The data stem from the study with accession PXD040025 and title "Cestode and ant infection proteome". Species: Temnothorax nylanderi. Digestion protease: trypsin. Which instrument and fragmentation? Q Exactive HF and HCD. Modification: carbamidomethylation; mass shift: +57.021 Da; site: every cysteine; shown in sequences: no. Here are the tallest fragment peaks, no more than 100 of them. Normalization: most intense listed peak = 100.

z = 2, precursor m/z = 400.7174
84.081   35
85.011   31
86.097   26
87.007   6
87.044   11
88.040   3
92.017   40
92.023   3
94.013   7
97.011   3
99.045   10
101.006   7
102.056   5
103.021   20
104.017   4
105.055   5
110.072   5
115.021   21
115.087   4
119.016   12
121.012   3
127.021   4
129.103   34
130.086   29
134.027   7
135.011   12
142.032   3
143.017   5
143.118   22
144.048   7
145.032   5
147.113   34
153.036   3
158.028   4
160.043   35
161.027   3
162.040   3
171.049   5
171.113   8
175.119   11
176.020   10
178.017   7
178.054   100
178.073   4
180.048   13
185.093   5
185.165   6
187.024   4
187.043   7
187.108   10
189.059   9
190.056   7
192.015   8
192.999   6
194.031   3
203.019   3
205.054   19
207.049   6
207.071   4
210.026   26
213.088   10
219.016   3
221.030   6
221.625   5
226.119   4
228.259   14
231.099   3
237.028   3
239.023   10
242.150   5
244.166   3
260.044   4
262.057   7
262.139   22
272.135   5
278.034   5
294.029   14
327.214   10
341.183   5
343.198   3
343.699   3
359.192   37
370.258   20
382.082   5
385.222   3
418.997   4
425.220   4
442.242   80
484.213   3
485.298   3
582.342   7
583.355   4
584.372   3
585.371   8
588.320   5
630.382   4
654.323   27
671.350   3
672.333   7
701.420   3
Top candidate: KAQNDPK (prob. 35%); other (prob. 65%)
Measured neutral mass: 799.420 Da
Explained peaks:
m/z 84.081: imm(K-NH3)
m/z 88.040: imm(D)
m/z 129.103: y1-H2O
m/z 130.086: y1-NH3
m/z 147.113: y1
m/z 221.625: b4^2+
m/z 244.166: y2
m/z 341.183: y3-H2O
m/z 359.192: y3
m/z 425.220: b4-NH3
m/z 442.242: b4
m/z 654.323: b6
m/z 672.333: y6